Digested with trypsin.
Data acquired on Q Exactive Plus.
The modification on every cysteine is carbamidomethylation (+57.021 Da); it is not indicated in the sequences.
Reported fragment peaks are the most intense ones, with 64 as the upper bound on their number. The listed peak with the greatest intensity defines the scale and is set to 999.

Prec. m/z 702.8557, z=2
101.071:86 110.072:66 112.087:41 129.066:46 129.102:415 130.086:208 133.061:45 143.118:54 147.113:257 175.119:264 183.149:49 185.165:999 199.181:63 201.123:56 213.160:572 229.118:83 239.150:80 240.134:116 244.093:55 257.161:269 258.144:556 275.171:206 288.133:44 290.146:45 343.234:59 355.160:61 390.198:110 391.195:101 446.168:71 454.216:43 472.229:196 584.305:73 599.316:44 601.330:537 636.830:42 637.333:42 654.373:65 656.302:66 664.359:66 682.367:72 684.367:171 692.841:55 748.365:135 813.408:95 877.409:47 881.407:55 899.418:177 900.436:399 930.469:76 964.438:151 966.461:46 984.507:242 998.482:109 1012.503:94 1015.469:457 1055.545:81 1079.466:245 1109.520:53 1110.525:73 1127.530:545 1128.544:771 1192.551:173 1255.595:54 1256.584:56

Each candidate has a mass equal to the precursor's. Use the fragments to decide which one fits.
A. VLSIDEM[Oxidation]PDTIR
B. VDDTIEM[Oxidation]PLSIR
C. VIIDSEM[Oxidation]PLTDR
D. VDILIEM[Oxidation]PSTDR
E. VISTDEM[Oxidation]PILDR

The answer is VIIDSEM[Oxidation]PLTDR, option C.

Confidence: high
Peak labels:
a2: 185.165
b2: 213.160
y5: 601.330
y9-CH4SO: 1015.469
y8-CH4SO: 900.436
y1: 175.119
y9: 1079.466
y10: 1192.551
y6-CH4SO: 684.367
y8: 964.438
y6: 748.365
y3: 391.195
y7-CH4SO: 813.408
y5-NH3: 584.305
y7: 877.409
y2: 290.146
immonium R-NH3: 112.087
Probable co-eluting peptide: EWRPICGIDQK [z=2] - y1 147.113, y2 275.171, y3 390.198, b3 472.229, b5 682.367, b7 899.418, y8 930.469, b8 1012.503, b9 1127.530, b10 1255.595